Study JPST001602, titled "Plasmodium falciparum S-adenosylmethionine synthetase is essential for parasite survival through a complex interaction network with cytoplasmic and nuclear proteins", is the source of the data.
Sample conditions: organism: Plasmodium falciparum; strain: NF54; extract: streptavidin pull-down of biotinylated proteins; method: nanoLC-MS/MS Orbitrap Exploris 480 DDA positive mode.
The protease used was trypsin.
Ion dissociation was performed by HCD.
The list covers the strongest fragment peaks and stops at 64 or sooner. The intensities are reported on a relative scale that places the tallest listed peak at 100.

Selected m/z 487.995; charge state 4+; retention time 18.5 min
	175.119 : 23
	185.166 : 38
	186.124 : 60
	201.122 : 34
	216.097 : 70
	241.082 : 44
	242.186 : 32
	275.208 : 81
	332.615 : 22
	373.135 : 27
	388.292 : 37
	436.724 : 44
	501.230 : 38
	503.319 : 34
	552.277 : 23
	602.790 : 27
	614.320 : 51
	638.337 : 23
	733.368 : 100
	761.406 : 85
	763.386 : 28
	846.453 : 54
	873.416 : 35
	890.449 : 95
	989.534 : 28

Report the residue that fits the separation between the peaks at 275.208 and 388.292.
The gap equals 113.084 and corresponds to leucine or isoleucine (L/I), which has a residue mass of 113.084.

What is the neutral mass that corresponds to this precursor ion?
1947.951 Da, from (m/z − 1.00728) × 4.

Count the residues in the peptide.
16 residues.

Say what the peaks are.
| m/z | ion |
|---|---|
| 216.097 | TN internal |
| 242.186 | b2 |
| 275.208 | y2 |
| 373.135 | NEE internal |
| 388.292 | y3 |
| 436.724 | y7-18^2+ |
| 501.230 | KNEE internal |
| 503.319 | y4 |
| 614.320 | b5 |
| 761.406 | y6 |
| 873.416 | y7-17 |
| 890.449 | y7 |

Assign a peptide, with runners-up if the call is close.
1) IKNEEMTNVEEEDIKK, 0.99

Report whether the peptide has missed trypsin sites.
2 in total, after K2 and K15.

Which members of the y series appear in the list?
y2, y3, y4, y6 and y7.

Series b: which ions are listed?
b2 and b5.

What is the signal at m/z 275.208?
m/z 275.208 is y2: the last 2 residues (KK), charge 1+.